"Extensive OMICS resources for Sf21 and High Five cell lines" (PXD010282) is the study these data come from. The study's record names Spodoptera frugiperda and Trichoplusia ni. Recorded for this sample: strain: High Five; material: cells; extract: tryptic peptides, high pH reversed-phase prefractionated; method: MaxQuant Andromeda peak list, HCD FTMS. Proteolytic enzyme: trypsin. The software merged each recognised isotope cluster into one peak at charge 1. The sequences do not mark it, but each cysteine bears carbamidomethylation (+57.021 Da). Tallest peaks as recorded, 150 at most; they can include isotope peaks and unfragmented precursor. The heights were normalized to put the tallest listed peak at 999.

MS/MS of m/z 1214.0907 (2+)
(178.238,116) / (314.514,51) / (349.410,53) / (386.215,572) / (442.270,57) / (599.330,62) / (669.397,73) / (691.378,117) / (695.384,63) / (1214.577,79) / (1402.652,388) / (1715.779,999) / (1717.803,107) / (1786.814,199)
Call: ILNTAQAPSEPSAGSSTSNIDPNR (prob. 0.60)
Interpreted peaks: 386.22: y3 | 442.27: b4 | 1402.65: y14 | 1715.78: y17 | 1786.81: y18